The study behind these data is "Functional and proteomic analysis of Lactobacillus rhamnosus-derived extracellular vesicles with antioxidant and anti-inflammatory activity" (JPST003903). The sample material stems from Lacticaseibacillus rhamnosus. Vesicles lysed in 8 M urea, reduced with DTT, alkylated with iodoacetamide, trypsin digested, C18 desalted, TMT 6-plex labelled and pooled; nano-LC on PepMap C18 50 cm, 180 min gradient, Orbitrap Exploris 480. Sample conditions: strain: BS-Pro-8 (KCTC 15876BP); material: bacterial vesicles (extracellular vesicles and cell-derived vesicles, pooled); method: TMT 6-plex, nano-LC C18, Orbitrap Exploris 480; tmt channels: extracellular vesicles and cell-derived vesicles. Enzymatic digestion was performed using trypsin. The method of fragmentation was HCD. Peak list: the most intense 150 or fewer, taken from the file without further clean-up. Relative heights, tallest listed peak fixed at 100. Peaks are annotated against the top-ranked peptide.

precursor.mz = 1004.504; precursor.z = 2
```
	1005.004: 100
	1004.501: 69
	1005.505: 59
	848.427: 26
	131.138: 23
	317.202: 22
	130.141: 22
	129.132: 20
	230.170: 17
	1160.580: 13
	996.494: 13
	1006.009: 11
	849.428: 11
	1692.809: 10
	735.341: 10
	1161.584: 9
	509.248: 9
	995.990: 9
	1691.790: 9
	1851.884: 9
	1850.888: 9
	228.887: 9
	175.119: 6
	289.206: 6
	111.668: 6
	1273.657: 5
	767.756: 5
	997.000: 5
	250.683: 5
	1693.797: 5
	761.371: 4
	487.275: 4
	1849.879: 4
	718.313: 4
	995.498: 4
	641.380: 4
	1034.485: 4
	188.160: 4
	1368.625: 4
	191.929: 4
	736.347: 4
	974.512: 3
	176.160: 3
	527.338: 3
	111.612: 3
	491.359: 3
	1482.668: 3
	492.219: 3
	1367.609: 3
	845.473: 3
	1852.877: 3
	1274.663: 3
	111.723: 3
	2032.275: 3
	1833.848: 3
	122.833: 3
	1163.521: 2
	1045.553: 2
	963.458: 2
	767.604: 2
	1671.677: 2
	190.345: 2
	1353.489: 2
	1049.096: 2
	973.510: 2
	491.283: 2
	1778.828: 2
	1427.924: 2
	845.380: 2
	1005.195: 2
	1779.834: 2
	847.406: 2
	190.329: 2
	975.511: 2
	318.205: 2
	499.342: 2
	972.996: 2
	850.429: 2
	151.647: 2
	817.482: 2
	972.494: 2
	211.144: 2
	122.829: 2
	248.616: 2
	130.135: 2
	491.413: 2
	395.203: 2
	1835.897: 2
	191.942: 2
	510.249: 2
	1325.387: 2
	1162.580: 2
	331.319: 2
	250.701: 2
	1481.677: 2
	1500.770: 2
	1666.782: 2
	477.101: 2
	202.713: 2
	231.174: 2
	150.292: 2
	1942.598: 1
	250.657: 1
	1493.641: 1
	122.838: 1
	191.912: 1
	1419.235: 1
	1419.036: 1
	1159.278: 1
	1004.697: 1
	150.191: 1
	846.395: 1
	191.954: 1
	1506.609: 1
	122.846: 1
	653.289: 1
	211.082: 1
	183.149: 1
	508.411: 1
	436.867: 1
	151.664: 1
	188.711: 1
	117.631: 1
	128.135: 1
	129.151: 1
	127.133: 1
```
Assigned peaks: 175.119 y(1), 395.203 y(3), 509.248 y(4), 735.341 y(6), 848.427 y(7), 963.458 y(8), 1034.485 y(9), 1163.521 y(10), 1367.609 y(12), 1481.677 y(13), 1691.790 y(15), 846.395 y(15)^2, 317.202 b(1), 527.338 b(3), 641.380 b(4), 845.473 b(6), 974.512 b(7), 1045.553 b(8), 1160.580 b(9), 1273.657 b(10), 492.219 y(4)-NH3, 718.313 y(6)-NH3, 289.206 a(1), 499.342 a(3), 995.498 p-H2O^2, 995.990 p-NH3^2, 1004.501 p^2, 183.149 int. PL-CO, 211.144 int. PL, 230.170 tag ion, 127.133 tag reporter, 128.135 tag reporter, 129.132 tag reporter, 130.135 tag reporter, 130.141 tag reporter, 131.138 tag reporter, 231.174 tag ion M+1, 318.205 b(1) M+1, 510.249 y(4) M+1, 736.347 y(6) M+1, 849.428 y(7) M+1, 850.429 y(7) M+2, 975.511 b(7) M+1, 996.494 p-NH3^2 M+1, 997.000 p-NH3^2 M+2, 1005.004 p^2 M+1, 1005.505 p^2 M+2, 1006.009 p^2 M+3, 1161.584 b(9) M+1, 1162.580 b(9) M+2, 1274.663 b(10) M+1
Top hit: [+229.1629]-SPLNGFEADLPENGYR
Confidence in the match: very high
Other contenders: none
Modified residues: a TMT 6/10/11-plex tag on the N-terminus
Molecular formula: C86[13C]4H135N22[15N]O29
Calculated mass: 2006.9901 Da
Explained intensity: 74%
Bonds covered: 11 of 15